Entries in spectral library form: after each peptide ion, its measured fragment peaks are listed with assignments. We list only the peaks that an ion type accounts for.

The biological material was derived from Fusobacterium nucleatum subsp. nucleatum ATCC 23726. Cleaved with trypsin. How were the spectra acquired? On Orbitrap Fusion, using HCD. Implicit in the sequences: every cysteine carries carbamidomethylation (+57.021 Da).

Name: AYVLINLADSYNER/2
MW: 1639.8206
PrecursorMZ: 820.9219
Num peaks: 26
136.076 456 Imm-Y
175.119 220 y_1
185.165 101 internal VL-CO
199.181 135 internal LI-CO
200.140 75 internal IN-CO
207.113 439 a_2
213.160 100 internal VL
227.176 69 internal LI
228.135 125 internal IN
235.108 999 b_2
263.139 67 internal YV
300.156 110 internal LAD
304.162 65 y_2
334.177 752 b_3
341.219 96 internal LIN
419.266 64 a_4
447.261 159 b_4
668.301 634 y_5
783.328 228 y_6
854.365 426 y_7
950.425 86 y_8-NH3
967.449 205 y_8
1064.465 110 y_9-NH3
1081.492 595 y_9
1194.575 348 y_10
1307.658 195 y_11
Assignment confidence: 99%

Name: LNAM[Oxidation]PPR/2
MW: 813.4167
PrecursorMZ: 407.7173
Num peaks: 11
112.087 120 Imm-R-NH3
158.093 272 y_1-NH3
175.119 999 y_1
200.140 331 a_2
211.108 127 b_2-NH3
228.135 210 b_2
272.172 125 y_2
352.199 166 y_3-NH3
369.225 275 y_3
523.300 232 y_5-CH4SO
637.343 206 y_6-CH4SO
Assignment confidence: 98%

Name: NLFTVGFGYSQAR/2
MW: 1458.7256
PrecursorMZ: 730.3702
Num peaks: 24
136.076 122 Imm-Y
175.119 232 y_1
183.113 132 internal TV-H2O
200.140 797 a_2
201.124 50 internal TV
221.129 51 internal FT-CO
228.135 358 b_2
231.113 58 internal FT-H2O
249.124 101 internal FT
357.192 67 b_3-H2O
358.177 51 b_3-NH3
375.203 242 b_3
444.222 40 y_4-NH3
458.241 127 b_4-H2O
461.247 69 y_4
624.311 53 y_5
681.333 303 y_6
828.401 175 y_7
868.397 74 y_8-NH3
885.422 999 y_8
984.490 395 y_9
1085.537 453 y_10
1214.593 46 b_11
1232.606 294 y_11
Assignment confidence: 99%